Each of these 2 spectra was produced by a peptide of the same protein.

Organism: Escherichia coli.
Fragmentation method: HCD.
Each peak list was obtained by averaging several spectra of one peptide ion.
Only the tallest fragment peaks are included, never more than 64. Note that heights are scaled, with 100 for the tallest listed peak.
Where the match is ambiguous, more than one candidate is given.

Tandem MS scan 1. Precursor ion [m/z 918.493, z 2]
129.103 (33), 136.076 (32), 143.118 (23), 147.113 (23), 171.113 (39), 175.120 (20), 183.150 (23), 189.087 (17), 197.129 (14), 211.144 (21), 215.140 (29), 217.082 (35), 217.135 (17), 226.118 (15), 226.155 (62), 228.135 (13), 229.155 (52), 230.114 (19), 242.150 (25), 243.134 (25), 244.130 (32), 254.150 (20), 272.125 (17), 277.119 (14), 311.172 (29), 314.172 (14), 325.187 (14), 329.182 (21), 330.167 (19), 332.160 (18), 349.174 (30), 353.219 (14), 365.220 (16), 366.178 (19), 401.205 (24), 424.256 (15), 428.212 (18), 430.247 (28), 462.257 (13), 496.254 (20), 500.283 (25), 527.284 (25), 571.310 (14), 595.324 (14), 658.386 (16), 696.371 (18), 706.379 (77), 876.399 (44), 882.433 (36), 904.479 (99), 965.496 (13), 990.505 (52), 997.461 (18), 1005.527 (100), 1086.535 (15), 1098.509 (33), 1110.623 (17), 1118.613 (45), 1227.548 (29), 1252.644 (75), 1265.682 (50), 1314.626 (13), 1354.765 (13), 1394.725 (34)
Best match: AVASLEFITPTPFISDK
Confidence: 0.99
Peak assignments: y1-H2O = 129.103, a2 = 143.118, y1 = 147.113, b2 = 171.113, b3 = 242.150, y2-H2O = 244.130, b4-H2O = 311.172, b4 = 329.182, int(SLE) = 330.167, y3 = 349.174, int(ASLE) = 401.205, b5-H2O = 424.256, y4 = 462.257, b6 = 571.310, y6 = 706.379, y8 = 904.479, y9 = 1005.527, y10 = 1118.613, y11 = 1265.682, y12 = 1394.725

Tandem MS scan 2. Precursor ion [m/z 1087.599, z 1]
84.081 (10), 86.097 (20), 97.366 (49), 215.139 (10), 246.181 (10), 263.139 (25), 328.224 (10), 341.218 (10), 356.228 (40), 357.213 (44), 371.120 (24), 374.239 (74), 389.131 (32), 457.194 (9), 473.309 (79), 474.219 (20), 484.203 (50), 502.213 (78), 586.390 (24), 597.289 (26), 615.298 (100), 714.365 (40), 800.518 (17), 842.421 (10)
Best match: DGDTLLVQVK
Confidence: 0.99
Peak assignments: imm K-NH3 = 84.081, imm L/I = 86.097, int(TL) = 215.139, y2 = 246.181, int(TLL) = 328.224, int(LVQ) = 341.218, y3-H2O = 356.228, y3 = 374.239, b4 = 389.131, y4 = 473.309, a5 = 474.219, b5-H2O = 484.203, b5 = 502.213, y5 = 586.390, b6-H2O = 597.289, b6 = 615.298, b7 = 714.365, y7 = 800.518, b8 = 842.421

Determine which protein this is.
Outer membrane protein assembly factor BamA (bamA, P0A940).

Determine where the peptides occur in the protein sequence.
DGDTLLVQVK (80-89), AVASLEFITPTPFISDK (712-728).

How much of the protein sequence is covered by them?
27 out of 810 residues (3%).